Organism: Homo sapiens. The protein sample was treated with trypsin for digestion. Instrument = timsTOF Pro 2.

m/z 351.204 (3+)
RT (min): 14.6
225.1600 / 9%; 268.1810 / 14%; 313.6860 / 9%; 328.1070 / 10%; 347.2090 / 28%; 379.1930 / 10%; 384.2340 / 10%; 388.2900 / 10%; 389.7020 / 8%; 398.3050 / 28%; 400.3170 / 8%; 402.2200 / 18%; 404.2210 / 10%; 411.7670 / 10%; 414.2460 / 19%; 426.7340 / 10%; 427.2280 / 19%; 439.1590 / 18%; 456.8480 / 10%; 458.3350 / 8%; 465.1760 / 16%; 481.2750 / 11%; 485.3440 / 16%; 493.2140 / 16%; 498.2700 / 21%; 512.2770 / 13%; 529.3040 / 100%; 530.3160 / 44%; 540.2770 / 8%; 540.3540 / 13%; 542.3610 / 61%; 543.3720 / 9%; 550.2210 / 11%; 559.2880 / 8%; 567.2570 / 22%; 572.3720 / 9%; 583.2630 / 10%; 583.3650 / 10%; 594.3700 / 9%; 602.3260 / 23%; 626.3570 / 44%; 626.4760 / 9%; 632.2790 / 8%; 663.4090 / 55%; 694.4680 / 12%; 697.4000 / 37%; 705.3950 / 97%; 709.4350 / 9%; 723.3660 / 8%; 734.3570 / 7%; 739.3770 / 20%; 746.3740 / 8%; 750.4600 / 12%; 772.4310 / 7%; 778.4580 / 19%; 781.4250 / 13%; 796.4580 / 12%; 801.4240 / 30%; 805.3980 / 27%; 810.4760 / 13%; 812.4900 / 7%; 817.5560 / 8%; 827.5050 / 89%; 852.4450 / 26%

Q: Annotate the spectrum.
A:
ion	m/z
y3 +LKK	388.29
y4 +P	485.34
y5 +G	542.36
y6 +M(+31.99)	705.40
y7++ +F	426.73
b3 +KAF	347.21
b5 +M(+31.99)G	567.26
b4-NH3	493.21
int. AFM(+31.99)G	439.16
int. FM(+31.99)GP	465.18

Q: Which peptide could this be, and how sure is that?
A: KAFM(+31.99)GPLKK
Certainty: good
Also possible: none close

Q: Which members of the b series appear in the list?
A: b3 and b5.